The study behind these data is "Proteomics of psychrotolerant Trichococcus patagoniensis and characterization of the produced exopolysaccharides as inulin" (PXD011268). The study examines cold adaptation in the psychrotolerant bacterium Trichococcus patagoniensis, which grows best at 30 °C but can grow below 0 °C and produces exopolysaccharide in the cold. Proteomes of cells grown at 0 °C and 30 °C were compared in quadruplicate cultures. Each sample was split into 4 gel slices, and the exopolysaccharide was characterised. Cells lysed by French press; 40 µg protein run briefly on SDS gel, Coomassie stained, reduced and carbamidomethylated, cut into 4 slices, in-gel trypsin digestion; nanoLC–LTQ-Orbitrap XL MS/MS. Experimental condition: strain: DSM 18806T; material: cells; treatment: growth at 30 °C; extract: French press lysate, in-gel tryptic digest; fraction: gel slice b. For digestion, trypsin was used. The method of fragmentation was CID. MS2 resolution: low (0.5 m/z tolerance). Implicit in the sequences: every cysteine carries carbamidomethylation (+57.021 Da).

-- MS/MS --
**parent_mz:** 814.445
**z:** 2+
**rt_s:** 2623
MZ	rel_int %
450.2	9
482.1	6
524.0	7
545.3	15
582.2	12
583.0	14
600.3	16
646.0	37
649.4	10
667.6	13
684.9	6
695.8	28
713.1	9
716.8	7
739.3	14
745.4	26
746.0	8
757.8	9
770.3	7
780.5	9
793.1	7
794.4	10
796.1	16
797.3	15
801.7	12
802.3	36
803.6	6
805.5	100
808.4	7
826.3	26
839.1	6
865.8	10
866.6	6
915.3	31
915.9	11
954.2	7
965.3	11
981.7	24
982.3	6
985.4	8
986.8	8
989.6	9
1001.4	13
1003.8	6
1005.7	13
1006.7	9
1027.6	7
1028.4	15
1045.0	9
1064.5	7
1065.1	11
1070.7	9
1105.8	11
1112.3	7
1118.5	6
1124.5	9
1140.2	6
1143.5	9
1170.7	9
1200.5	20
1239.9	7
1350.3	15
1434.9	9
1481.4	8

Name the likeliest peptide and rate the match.
- QADLGDIIGVTGPIMK: almost certain, 99%

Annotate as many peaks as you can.
545.3 y5, 646.0 y6, 745.4 y7, 802.3 y8, 915.3 y9, 1028.4 y10, 1143.5 y11, 1200.5 y12, 600.3 b6, 713.1 b7, 826.3 b8, 982.3 b10, 582.2 b6-H2O, 583.0 b6-NH3, 808.4 b8-H2O, 965.3 b10-NH3, 805.5 p-H2O++